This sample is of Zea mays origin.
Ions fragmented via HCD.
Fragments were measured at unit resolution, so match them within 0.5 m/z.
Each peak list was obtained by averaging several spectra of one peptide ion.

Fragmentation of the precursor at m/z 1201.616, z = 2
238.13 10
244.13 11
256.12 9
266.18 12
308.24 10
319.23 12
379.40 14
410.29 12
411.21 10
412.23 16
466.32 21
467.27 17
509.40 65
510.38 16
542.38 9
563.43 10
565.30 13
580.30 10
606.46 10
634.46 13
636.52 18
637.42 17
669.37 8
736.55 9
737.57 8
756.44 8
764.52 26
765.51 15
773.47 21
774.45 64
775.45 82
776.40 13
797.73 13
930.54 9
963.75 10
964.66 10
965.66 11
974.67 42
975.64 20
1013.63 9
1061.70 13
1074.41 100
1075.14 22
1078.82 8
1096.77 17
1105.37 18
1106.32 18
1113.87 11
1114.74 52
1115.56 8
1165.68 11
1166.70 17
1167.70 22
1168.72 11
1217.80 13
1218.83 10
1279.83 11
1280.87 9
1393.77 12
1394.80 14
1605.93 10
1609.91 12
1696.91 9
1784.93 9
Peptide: PSAPPLAYSEGDGSVPLPSAPPAPK
Confidence: very strong
Next best: none found
PTMs: none
Molecular formula: C109H168N26O35
Calculated mass: 2401.2165 Da
Explained intensity: 39%
Backbone bonds with an ion: 12 of 24
Residues whose order the peaks leave open: P1-A3, P4-L6, S9-E10, G11-D12, G13-V15, P16-L17, P18-S19, P22-A23, P24-K25
Peak assignments: y2 at 244.13, y4 at 412.23, y5 at 509.40, y6 at 580.30, y8 at 764.52, y10 at 974.67, y13 at 1217.80, y17 at 1605.93, y22++ at 1074.41, b3 at 256.12, b6 at 563.43, b7 at 634.46, b10 at 1013.63, b3-H2O at 238.13, b12-H2O at 1167.70, a7 at 606.46, y5 isotope at 510.38, y8 isotope at 765.51, y10 isotope at 975.64, b12-H2O isotope at 1168.72, y13 isotope at 1218.83